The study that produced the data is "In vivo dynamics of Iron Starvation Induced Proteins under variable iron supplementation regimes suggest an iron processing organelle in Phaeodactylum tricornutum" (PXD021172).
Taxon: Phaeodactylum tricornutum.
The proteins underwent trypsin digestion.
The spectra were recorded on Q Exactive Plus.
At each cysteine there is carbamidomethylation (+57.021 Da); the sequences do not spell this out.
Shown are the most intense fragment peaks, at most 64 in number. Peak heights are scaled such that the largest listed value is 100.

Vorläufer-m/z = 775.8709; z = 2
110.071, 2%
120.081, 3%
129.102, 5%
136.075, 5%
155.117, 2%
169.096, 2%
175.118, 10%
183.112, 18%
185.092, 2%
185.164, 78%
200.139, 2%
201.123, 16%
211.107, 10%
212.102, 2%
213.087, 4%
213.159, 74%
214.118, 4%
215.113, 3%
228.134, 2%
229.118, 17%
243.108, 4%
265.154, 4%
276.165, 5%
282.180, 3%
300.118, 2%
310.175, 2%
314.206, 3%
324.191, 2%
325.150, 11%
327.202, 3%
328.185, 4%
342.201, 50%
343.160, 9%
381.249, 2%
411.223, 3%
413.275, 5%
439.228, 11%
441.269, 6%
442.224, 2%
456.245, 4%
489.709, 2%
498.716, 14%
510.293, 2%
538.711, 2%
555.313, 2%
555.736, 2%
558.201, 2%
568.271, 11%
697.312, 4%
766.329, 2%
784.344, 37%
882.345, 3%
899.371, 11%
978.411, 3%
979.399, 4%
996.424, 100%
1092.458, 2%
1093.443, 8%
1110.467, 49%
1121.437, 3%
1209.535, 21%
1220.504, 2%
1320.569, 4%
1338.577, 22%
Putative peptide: LVEVNPDSEEYTR (99%)
Modified residues: none
Monoisotopic mass: 1549.7260 Da
Intensity explained: 90%
Cleavages seen: 11 of 12
Protein match: CREG-like beta-barrel domain-containing protein (PTTT1_LOCUS20271, A0A8J9TKR9)
Neutral mass: 1549.727 Da
Residues whose order the peaks leave open: L1-V2
Fragment assignments: 136.075 -> immonium Y; 175.118 -> y1; 185.092 -> int(PD-CO); 185.164 -> a2; 201.123 -> int(VE-CO); 211.107 -> int(VE-H2O); 212.102 -> int(NP); 213.087 -> int(PD); 213.159 -> b2; 214.118 -> int(VN); 229.118 -> int(VE); 276.165 -> y2; 300.118 -> int(PDS); 310.175 -> int(VEV-H2O); 314.206 -> a3; 324.191 -> b3-H2O; 325.150 -> int(EVN-H2O); 328.185 -> int(VEV); 342.201 -> b3; 343.160 -> int(EVN); 413.275 -> a4; 439.228 -> y3; 441.269 -> b4; 489.709 -> y8-H2O++; 498.716 -> y8++; 555.313 -> b5; 555.736 -> y9++; 558.201 -> int(PDSEE); 568.271 -> y4; 697.312 -> y5; 766.329 -> y6-H2O; 784.344 -> y6; 882.345 -> y7-NH3; 899.371 -> y7; 978.411 -> y8-H2O; 979.399 -> y8-NH3; 996.424 -> y8; 1092.458 -> y9-H2O; 1093.443 -> y9-NH3; 1110.467 -> y9; 1209.535 -> y10; 1320.569 -> y11-H2O; 1338.577 -> y11